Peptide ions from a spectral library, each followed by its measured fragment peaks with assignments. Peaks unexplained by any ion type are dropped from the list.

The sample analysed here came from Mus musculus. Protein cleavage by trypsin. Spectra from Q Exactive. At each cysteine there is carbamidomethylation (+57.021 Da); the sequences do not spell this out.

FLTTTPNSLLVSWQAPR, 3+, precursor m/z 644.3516
159.0916 13 W immonium
175.1179 7 y1
212.1022 8 internal PN
233.1639 27 a2
246.1231 4 internal SW-CO
255.1437 14 y2-NH3
261.1594 10 b2
272.1695 14 y2
274.1180 5 internal SW
281.1252 4 internal PNS-H2O
299.1350 12 internal PNS
320.6578 2 y5-NH3^2
326.1806 4 y3-NH3
343.2090 18 y3
412.2216 5 internal PNSL
453.2563 3 y4-H2O
454.2374 5 y4-NH3
471.2701 23 y4
546.2951 4 b5-H2O
564.3038 8 b5
657.3513 28 y5
744.3760 100 y6
826.4184 5 y7-NH3
843.4454 84 y7
956.5274 47 y8
Confidence: 99%